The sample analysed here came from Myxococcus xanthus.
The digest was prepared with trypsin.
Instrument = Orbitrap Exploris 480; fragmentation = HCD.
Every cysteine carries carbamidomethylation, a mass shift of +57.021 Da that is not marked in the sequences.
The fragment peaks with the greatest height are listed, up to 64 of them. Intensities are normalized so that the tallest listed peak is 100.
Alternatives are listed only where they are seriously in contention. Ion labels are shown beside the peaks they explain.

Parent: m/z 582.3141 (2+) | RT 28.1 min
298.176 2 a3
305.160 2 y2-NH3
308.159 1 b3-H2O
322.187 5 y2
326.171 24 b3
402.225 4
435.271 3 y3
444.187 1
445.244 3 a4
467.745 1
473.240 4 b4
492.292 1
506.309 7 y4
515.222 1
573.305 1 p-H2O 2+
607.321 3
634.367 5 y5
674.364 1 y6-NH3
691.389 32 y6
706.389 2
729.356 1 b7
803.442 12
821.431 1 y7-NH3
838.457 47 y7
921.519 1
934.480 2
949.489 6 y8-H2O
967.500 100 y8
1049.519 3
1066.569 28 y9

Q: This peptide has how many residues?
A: 10 amino acid residues.

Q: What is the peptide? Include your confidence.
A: PVEFGQALFR (confident, 99%)